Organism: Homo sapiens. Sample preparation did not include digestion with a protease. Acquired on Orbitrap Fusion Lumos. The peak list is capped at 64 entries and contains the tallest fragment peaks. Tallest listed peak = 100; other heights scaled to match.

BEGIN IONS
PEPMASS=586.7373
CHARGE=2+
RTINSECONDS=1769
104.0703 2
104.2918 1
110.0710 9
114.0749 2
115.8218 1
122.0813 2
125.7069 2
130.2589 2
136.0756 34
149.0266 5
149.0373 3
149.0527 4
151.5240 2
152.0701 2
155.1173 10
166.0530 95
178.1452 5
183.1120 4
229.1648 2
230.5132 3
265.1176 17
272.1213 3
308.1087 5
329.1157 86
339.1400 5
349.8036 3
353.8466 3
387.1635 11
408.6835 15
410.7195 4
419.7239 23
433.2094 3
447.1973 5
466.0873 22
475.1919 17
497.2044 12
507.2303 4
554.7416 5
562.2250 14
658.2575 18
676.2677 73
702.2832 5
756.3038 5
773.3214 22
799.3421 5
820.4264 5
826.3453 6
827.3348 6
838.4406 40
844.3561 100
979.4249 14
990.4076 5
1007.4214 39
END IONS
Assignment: SSYHSNPAYM[Oxidation]
Certainty: 99%
Alternative assignments: none in contention
PTMs: oxidation on M10
Mass error: -0.3 ppm
Source protein: Histone acetyltransferase KAT6A (KAT6A, Q92794)
Protein positions: 1934-1943
Taxon: Homo sapiens
Precursor neutral mass: 1171.460 Da
Peak identities: 166.0530 = y_1 | 329.1157 = y_2 | 497.2044 = y_4 | 475.1919 = b_4 | 562.2250 = b_5 | 676.2677 = b_6 | 773.3214 = b_7 | 387.1635 = b_7++ | 844.3561 = b_8 | 1007.4214 = b_9 | 265.1176 = y_2-CH4SO | 433.2094 = y_4-CH4SO | 658.2575 = b_6-H2O | 826.3453 = b_8-H2O | 827.3348 = b_8-NH3 | 447.1973 = a_4 | 979.4249 = a_9 | 554.7416 = precursor-CH4SO++ | 339.1400 = int HSN | 110.0710 = immonium H | 136.0756 = immonium Y